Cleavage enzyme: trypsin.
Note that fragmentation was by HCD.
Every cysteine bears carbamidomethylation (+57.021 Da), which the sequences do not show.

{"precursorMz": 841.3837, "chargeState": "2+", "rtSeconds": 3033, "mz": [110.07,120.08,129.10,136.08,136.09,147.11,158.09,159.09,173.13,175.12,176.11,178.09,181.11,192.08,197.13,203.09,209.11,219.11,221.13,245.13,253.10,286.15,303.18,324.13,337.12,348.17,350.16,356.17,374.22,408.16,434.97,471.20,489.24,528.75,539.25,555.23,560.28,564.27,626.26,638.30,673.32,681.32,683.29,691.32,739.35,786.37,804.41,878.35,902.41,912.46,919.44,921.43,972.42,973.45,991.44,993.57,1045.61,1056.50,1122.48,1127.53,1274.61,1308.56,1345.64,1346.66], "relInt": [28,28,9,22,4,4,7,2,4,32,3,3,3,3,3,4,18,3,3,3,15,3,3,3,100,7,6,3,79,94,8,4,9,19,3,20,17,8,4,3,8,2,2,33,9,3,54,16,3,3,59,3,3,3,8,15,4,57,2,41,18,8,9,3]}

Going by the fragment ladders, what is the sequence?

Precursor m/z 841.3837 at 2+ works out to 1680.753 Da neutral mass.

Series: y; read from: C-terminus; start: water plus a proton (19.018):
y1 175.12: +156.10 = R
y2 303.18: +128.06 = Q
y3 374.22: +71.04 = A
y4 489.24: +115.02 = D
y5 560.28: +71.04 = A
y6 691.32: +131.04 = M
y7 804.41: +113.09 = L/I
y8 919.44: +115.03 = D
y9 1056.50: +137.06 = H
y10 1127.53: +71.03 = A
y11 1274.61: +147.08 = F
y12 1345.64: +71.03 = A
Step from the last y ion to MH+: 336.12 = a gap that this step does not resolve

With a proton (1.007) as the starting point, the b ladder from the N-terminus reads:
b? 337.12: +336.11 = a gap that this step does not resolve
b? 408.16: +71.04 = A
b? 555.23: +147.07 = F
b? 626.26: +71.03 = A
b? 878.35: +252.09 = a gap consistent with D + H
b? 991.44: +113.09 = L/I
b? 1122.48: +131.04 = M
b? 1308.56: +186.08 = a gap consistent with W, or A + D, or E + G
Mass difference, last b ion to MH+ minus H2O: 355.19 = a gap that this step does not resolve

That gives [336.11]AFAHDLMADAQR; these steps do not settle the rest. I and L are not distinguished.

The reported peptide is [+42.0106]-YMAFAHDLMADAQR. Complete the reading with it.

[+42.0106]-YM weighs 336.114, for the gap of 336.11.
Its calculated mass is 1680.739 Da, and the precursor gives 1680.753.

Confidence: 99%
Annotation: imm H (110.07), imm F (120.08), imm Y (136.08), y1-NH3 (158.09), y1 (175.12), a1 (178.09), int(AH-CO) (181.11), int(MA) (203.09), int(AH) (209.11), int(AF) (219.11), int(HD) (253.10), y2-NH3 (286.15), y2 (303.18), int(AHD) (324.13), b2 (337.12), int(MAF) (350.16), int(FAH) (356.17), y3 (374.22), b3 (408.16), int(FAHD) (471.20), y4 (489.24), y9^2+ (528.75), b4 (555.23), y5 (560.28), y10^2+ (564.27), b5 (626.26), y12^2+ (673.32), y6 (691.32), y7 (804.41), b7 (878.35), y8-NH3 (902.41), y8 (919.44), b8 (991.44), y9 (1056.50), b9 (1122.48), y10 (1127.53), y11 (1274.61), b11 (1308.56), y12 (1345.64)